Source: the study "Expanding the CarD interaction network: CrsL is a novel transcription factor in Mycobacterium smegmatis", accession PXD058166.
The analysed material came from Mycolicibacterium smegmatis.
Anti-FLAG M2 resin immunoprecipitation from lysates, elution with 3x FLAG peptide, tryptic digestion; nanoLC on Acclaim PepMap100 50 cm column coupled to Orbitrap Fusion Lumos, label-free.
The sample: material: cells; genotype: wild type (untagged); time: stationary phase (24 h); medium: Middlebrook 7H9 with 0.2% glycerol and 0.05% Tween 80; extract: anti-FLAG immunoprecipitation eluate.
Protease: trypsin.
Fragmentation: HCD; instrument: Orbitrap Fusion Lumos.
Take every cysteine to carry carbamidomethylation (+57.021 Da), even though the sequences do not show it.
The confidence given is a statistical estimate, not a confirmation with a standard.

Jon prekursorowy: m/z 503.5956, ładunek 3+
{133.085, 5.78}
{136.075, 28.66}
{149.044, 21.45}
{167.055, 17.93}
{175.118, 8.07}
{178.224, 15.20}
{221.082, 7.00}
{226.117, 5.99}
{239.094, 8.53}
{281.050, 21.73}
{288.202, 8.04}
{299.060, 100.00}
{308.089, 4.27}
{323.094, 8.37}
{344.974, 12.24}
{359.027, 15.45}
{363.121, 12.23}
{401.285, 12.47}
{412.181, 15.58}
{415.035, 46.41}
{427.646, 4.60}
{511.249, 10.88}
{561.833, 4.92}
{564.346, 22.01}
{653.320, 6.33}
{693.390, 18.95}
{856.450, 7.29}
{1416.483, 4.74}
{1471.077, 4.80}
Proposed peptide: AAPQADVYEYLIR
Chance of being right: 0.99
Mods: none
Formula: C69H105N17O21
Precursor mass error: -1.4 ppm
Cleavages seen: 6 of 12
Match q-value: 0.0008
Measured neutral mass: 1507.765 Da
Order not fixed by the main ion series: A1-V7
Fragment matches: 136.075 is Imm-Y | 175.118 is y1 | 288.202 is y2 | 401.285 is y3 | 412.181 is int(PQAD) | 511.249 is int(PQADV) | 564.346 is y4 | 653.320 is b7 | 693.390 is y5 | 856.450 is y6